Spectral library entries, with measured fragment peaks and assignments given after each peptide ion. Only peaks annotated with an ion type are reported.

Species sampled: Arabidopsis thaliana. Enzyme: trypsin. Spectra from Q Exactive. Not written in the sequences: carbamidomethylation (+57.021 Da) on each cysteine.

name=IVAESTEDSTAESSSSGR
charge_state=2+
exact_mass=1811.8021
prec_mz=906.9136
(171.114) 10 int. VA
(173.093) 10 int. TA
(175.120) 15 y1
(185.166) 100 a2
(201.088) 36 int. AE
(213.161) 88 b2
(232.141) 11 y2
(270.109) 4 int. AES-H2O
(284.198) 39 b3
(288.121) 19 int. AES
(300.157) 11 int. VAE
(319.175) 12 y3
(385.247) 10 a4
(406.206) 15 y4
(413.240) 15 b4
(482.263) 6 b5-H2O
(493.237) 20 y5
(580.273) 57 y6
(709.315) 45 y7
(780.350) 49 y8
(881.397) 38 y9
(968.433) 72 y10
(1066.441) 5 y11-NH3
(1083.458) 84 y11
(1194.486) 6 y12-H2O
(1212.505) 56 y12
(1313.551) 54 y13
(1382.573) 5 y14-H2O
(1400.584) 86 y14
(1529.641) 25 y15
(1582.642) 5 y16-H2O
(1600.660) 63 y16
END
Confidence: very high, 99%

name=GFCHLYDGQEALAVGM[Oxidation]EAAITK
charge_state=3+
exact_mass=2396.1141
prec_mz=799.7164
(120.082) 33 imm F
(129.103) 31 y1-H2O
(130.087) 16 y1-NH3
(136.077) 35 imm Y
(147.113) 25 y1
(157.135) 13 int. AL-CO
(185.130) 17 int. AL
(186.089) 20 int. GQ
(248.163) 35 y2
(361.247) 18 y3
(432.284) 22 y4
(503.320) 16 y5
(539.728) 15 b9++
(604.249) 30 b10++
(615.272) 30 b5
(631.255) 20 b11-NH3++
(632.364) 12 y6
(639.769) 28 b11++
(772.422) 52 y8-CH4SO
(778.339) 23 b6
(836.424) 100 y8
(871.493) 25 y9-CH4SO
(893.364) 30 b7
(935.492) 38 y9
(950.390) 16 b8
(1006.529) 49 y10
(1078.454) 33 b9
(1207.488) 15 b10
(1278.528) 44 b11
END
Confidence: very high, 99%

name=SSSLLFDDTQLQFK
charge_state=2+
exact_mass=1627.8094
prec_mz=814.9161
(120.082) 26 imm F
(129.103) 16 y1-H2O
(147.114) 19 y1
(173.130) 23 int. SL-CO
(201.125) 26 int. SL
(244.094) 86 b3-H2O
(262.105) 29 b3
(294.181) 27 y2
(347.195) 17 a4
(357.179) 64 b4-H2O
(375.189) 29 b4
(404.232) 16 y3-H2O
(405.217) 18 y3-NH3
(422.241) 23 y3
(535.322) 32 y4
(562.286) 33 y9-H2O++
(764.430) 24 y6
(879.462) 25 y7
(994.491) 51 y8
(1141.561) 100 y9
(1254.643) 43 y10
END
Confidence: very high, 99%